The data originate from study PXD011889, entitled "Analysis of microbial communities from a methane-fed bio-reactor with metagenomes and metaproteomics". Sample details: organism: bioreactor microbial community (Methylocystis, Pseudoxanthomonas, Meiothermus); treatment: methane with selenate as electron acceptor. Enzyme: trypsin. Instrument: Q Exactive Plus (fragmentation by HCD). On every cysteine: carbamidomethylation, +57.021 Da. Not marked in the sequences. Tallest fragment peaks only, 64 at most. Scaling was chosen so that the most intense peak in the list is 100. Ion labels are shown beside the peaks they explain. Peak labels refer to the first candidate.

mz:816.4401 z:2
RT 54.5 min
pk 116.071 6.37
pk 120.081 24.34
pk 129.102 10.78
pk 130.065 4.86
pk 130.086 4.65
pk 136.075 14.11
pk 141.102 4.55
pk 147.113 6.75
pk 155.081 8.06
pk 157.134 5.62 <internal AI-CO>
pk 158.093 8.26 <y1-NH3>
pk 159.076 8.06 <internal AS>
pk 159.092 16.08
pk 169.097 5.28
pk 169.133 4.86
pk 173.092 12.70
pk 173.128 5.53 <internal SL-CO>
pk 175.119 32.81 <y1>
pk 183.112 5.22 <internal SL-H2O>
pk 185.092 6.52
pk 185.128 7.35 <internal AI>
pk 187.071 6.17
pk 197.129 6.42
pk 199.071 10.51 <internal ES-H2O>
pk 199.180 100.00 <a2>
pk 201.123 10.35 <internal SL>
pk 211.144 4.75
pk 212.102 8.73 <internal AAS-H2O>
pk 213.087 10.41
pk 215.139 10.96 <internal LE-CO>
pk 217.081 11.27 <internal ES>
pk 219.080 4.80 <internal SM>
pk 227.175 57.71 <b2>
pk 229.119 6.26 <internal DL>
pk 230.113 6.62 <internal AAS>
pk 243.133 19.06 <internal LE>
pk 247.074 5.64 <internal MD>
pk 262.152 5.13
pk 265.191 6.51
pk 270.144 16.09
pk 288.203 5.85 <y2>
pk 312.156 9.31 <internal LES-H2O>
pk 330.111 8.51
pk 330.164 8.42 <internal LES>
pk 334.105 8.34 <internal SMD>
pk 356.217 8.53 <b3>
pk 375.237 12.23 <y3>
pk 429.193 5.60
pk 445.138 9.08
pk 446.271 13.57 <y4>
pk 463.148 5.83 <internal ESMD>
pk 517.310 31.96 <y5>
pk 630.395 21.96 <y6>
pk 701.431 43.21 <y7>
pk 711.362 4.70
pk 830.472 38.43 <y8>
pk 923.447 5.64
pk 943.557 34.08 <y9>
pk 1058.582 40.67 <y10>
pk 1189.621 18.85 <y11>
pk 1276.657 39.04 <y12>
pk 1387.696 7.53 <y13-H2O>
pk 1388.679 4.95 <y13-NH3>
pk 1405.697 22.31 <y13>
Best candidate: LLESMDLEAIAASLR
Confidence: confident
Modified residues: none; Formula: C70H122N18O24S; Mass error: +3.5 ppm; Intensity explained: 76%; Cleavages seen: 13 of 14; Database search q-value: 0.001; Neutral mass: 1630.866 Da; Stretches of unproven order: none